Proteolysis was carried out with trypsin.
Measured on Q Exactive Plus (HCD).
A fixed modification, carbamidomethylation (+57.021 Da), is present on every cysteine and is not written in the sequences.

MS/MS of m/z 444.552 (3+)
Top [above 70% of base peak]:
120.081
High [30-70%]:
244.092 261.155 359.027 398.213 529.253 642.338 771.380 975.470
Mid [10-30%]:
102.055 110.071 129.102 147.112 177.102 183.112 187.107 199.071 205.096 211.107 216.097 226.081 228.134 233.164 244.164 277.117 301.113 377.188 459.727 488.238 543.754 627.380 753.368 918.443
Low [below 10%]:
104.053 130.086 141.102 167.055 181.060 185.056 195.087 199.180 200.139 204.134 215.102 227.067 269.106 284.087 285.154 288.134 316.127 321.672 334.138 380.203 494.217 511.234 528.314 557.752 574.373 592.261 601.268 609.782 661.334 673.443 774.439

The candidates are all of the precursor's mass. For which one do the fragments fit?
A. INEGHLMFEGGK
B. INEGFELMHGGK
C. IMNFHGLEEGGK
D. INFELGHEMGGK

Best fit: B
Ion matches (b and y): 9 for A, 14 for B, 4 for C and 5 for D.

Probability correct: 0.99
What each peak is:
- 147.112: y1
- 204.134: y2
- 261.155: y3
- 398.213: y4
- 529.253: y5
- 642.338: y6
- 321.672: y6²⁺
- 771.380: y7
- 918.443: y8
- 459.727: y8²⁺
- 975.470: y9
- 488.238: y9²⁺
- 609.782: y11²⁺
- 228.134: b2
- 129.102: y1-H2O
- 130.086: y1-NH3
- 187.107: y2-NH3
- 380.203: y4-H2O
- 753.368: y7-H2O
- 377.188: y7-H2O²⁺
- 543.754: y10-H2O²⁺
- 601.268: y11-NH3²⁺
- 211.107: b2-NH3
- 200.139: a2
- 177.102: internal GF-CO
- 195.087: internal HG
- 205.096: internal GF
- 216.097: internal NE-CO
- 226.081: internal NE-H2O
- 244.092: internal NE
- 269.106: internal MH
- 277.117: internal FE
- 301.113: internal NEG
- 316.127: internal EGF-H2O
- 334.138: internal EGF
- 511.234: internal ELMH
- 102.055: imm(E)
- 104.053: imm(M)
- 110.071: imm(H)
- 120.081: imm(F)